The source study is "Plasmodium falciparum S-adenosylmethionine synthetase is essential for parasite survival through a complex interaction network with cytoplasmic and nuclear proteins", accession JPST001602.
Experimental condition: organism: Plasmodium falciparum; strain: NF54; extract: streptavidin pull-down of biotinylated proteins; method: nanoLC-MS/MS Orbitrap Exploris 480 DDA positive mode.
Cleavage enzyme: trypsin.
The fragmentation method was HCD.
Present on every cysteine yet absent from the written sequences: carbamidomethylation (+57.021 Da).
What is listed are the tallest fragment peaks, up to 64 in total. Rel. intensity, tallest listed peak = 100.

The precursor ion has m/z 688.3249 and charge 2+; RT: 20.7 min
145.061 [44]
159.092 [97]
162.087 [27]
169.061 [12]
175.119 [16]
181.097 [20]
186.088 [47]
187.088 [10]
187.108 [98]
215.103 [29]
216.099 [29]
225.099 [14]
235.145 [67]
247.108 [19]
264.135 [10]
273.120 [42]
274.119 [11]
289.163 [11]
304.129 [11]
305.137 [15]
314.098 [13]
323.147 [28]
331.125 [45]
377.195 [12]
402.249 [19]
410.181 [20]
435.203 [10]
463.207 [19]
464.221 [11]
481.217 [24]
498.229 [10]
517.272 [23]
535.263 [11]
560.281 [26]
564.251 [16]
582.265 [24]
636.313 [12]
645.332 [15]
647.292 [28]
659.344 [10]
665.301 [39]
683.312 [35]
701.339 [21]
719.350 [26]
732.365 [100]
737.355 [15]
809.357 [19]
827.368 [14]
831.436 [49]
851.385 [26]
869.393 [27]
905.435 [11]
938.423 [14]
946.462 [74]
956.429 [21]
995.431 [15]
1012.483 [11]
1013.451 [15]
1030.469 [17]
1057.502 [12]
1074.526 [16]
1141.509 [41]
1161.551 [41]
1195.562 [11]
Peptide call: DVSQDVSQDINR
Confidence in the match: 90%
Modified residues: none; Chemical formula: C54H90N18O24; Calculated monoisotopic mass: 1374.6375 Da; Error: -1.7 ppm; Matched intensity: 33%; Measured neutral mass: 1374.635 Da
Peak labels: 175.12: y1; 187.11: a2; 215.10: b2; 289.16: y2; 331.13: int. SQD; 402.25: y3; 517.27: y4; 645.33: y5; 732.37: y6; 831.44: y7; 946.46: y8; 1057.50: y9-NH3; 1074.53: y9; 1161.55: y10